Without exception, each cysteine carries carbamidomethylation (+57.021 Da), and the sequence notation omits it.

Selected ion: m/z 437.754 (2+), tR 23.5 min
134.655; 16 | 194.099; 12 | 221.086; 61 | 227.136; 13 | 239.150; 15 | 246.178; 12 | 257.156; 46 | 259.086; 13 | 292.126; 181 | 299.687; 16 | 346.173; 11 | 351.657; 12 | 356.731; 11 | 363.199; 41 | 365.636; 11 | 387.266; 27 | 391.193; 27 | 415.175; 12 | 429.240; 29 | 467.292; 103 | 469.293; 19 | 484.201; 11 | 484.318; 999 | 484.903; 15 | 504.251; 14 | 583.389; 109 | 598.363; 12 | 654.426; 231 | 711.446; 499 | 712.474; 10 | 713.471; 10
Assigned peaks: b2 (221.09), y2-17 (257.16), b3 (292.13), a4 (363.20), y3 (387.27), b4 (391.19), precursor-17^2+ (429.24), y4-17 (467.29), y4 (484.32), y5 (583.39), y6 (654.43), y7 (711.45)
Candidates, best first:
#1 YGAVPIVR (secure, 99%)
Mods: none
Bonds covered: 5 of 7
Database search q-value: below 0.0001
Measured neutral mass: 873.493 Da
Stretches of unproven order: I6-R8

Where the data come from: Digestion was done with trypsin.